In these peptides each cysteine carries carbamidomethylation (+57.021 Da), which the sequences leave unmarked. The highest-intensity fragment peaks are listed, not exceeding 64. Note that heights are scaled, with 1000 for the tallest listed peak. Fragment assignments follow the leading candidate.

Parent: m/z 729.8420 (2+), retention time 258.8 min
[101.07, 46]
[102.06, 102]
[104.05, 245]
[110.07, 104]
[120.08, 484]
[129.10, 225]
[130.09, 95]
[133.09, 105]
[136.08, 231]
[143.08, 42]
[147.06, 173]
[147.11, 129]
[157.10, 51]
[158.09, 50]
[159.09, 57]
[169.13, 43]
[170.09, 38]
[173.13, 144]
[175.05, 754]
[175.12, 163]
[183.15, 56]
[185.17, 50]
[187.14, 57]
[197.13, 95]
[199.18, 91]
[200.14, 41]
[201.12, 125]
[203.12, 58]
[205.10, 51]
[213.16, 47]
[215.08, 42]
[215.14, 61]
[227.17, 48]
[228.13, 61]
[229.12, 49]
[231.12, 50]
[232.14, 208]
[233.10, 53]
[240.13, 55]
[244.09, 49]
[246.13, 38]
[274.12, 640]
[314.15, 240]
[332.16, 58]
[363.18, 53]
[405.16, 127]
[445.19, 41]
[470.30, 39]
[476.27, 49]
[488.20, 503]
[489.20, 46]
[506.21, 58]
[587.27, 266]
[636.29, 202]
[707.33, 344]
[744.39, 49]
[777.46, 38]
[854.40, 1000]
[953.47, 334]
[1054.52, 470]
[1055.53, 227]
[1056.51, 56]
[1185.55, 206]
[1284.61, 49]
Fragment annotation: 104.05: M immonium, 120.08: F immonium, 147.06: a1, 158.09: y1-NH3, 173.13: internal-TV-CO, 175.05: b1, 175.12: y1, 201.12: internal-TV, 203.12: internal-VM-CO, 205.10: internal-MT-CO, 215.08: internal-MT-H2O, 231.12: internal-VM, 232.14: y2, 233.10: internal-MT, 246.13: a2, 274.12: b2, 314.15: internal-VMT-H2O, 332.16: internal-VMT, 363.18: y3, 405.16: b3, 476.27: y4, 488.20: b4-H2O, 506.21: b4, 587.27: b5-H2O, 636.29: y5, 707.33: y6, 854.40: y7, 953.47: y8, 1054.52: y9, 1185.55: y10, 1284.61: y11
What it could be:
1. [Carbamyl]-MVMTVFACLMGR (prob. 99%)
Mods: carbamylation on the N-terminus
Monoisotopic mass: 1457.6652 Da
Mass error: +2.9 ppm
Matched intensity: 74%
Bond coverage: 11 of 11
Taxon: Homo sapiens
Residues the ladder does not order: none

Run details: Derived from Homo sapiens. Sample conditions: material: cell line; strain: KURAMOCHI. Digestion protease: trypsin. Note that fragmentation was by HCD.